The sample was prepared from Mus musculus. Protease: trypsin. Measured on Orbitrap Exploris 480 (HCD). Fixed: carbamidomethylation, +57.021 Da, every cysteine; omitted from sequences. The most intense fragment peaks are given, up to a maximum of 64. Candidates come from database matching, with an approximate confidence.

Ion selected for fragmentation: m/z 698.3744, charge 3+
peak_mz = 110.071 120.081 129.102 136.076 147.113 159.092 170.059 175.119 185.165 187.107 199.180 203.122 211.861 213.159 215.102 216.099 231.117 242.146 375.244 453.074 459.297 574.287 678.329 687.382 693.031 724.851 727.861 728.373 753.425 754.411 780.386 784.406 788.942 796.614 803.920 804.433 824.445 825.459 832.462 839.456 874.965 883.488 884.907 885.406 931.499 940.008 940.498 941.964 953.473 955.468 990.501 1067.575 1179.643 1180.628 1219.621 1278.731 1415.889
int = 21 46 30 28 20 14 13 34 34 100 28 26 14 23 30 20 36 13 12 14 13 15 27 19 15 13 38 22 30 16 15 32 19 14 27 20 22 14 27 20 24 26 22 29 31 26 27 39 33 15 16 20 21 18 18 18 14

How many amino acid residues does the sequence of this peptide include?
Length: 19 residues.

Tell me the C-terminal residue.
Arginine, written R.

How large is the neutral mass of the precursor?
Neutral mass: 2092.101 Da; formula: (m/z − 1.00728) × 3.

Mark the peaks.
y1 +R at 175.119; y5 at 574.287; y6 +I at 687.382; y7 +H at 824.445; y8 +E at 953.473; y10 +LI at 1179.643; y11 +V at 1278.731; y13 2+ +VQ at 753.425; y14 2+ +A at 788.942; y15 2+ +S at 832.462; y17 2+ +NT at 940.008; b2 +DV at 215.102; y17-NH3 2+ at 931.499; a2 at 187.107; imm. H at 110.071

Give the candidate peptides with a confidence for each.
DVNTSAVQVLIEHIGNLDR
Assignment confidence: firm